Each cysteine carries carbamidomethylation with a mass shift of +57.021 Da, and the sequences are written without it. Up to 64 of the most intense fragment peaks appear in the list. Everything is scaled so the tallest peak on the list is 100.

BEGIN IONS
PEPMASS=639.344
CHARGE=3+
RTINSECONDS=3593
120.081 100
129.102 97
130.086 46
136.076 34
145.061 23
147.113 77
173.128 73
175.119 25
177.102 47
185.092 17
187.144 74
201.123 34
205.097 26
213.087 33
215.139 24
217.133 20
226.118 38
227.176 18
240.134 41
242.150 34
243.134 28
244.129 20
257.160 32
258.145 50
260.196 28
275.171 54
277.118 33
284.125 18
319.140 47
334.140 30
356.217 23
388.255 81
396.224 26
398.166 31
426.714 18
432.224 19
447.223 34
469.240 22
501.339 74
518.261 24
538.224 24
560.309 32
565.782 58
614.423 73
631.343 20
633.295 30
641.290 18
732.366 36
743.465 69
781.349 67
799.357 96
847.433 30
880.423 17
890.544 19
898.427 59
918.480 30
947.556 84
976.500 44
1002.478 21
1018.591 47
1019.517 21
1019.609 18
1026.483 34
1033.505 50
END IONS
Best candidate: KDPQGN[Deamidated]GTVAGFELLLQK (prob. 98%)
Monoisotopic mass: 1915.0051 Da; Bond coverage: 13 of 17; Protein match: Growth arrest-specific protein 7 (GAS7, O60861); Position in protein: 209-226; Neutral mass: 1915.010 Da; Stretches of unproven order: K1-D2, P3-Q4, G5-N6, G7-T8
Interpreted peaks: y1+ = 147.113, y2+ = 275.171, y3+ = 388.255, y4+ = 501.339, y5+ = 614.423, y6+ = 743.465, y8+ = 947.556, y9+ = 1018.591, b2+ = 244.129, b4+ = 469.240, b6+ = 641.290, b8+ = 799.357, b9+ = 898.427, b11+ = 1026.483, y1-H2O+ = 129.102, y1-NH3+ = 130.086, y2-H2O+ = 257.160, y2-NH3+ = 258.145, b2-H2O+ = 226.118, b8-H2O+ = 781.349, b9-H2O+ = 880.423, TV-CO internal = 173.128, GF-CO internal = 177.102, DP-CO internal = 185.092, TV internal = 201.123, GF internal = 205.097, DP internal = 213.087, EL-CO internal = 215.139, LL internal = 227.176, LQ internal = 242.150, EL internal = 243.134, FE internal = 277.118, GFE internal = 334.140, ELL internal = 356.217, DPQG internal = 398.166, GFEL internal = 447.223, imm F = 120.081

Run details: The specimen is from Homo sapiens. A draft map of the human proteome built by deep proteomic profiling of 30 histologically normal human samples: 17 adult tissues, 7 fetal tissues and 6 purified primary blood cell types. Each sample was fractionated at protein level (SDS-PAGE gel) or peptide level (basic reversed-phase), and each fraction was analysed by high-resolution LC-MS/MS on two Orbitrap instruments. Recorded for this sample: clinical group: histologically normal; time: adult; material: monocytes; extract: basic reversed-phase peptide fractionation; method: basic reversed-phase fractionation, LTQ Orbitrap Elite; fraction: 24. The digestion used trypsin. Note that fragmentation was by HCD.